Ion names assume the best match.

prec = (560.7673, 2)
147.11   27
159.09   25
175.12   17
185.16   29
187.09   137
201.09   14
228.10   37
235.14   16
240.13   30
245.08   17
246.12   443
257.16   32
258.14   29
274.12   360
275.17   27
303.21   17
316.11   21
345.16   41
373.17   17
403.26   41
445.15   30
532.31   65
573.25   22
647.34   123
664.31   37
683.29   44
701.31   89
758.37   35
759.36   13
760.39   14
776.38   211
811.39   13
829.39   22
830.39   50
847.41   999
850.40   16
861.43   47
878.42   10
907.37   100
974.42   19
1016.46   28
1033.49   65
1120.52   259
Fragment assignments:
* 147.11 = y1
* 275.17 = y2
* 403.26 = y3
* 532.31 = y4
* 647.34 = y5
* 776.38 = y6
* 847.41 = y7
* 1033.49 = y8
* 274.12 = b2
* 345.16 = b3
* 974.42 = b8
* 257.16 = y2-H2O
* 258.14 = y2-NH3
* 758.37 = y6-H2O
* 830.39 = y7-NH3
* 1016.46 = y8-NH3
* 246.12 = a2
* 1120.52 = precursor
* 201.09 = internal AE
* 245.08 = internal ED
* 316.11 = internal AED
* 373.17 = internal DEK
* 445.15 = internal AEDE
* 159.09 = imm(W)
Hits:
- SWAEDEKQK (high, 99%)
PTMs: none; Formula: C48H73N13O18; Theoretical neutral mass: 1119.5197 Da; Error: +0.4 ppm; Share of listed intensity explained: 81%; Cleavages seen: 8 of 8; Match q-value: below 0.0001; Taxon: Homo sapiens; Measured neutral mass: 1119.520 Da

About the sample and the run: The sample originates from Homo sapiens. Sample conditions: material: kidney glomeruli (laser-microdissected, FFPE biopsy); clinical group: membranous nephropathy. Protease: trypsin. Instrument of acquisition: Q Exactive.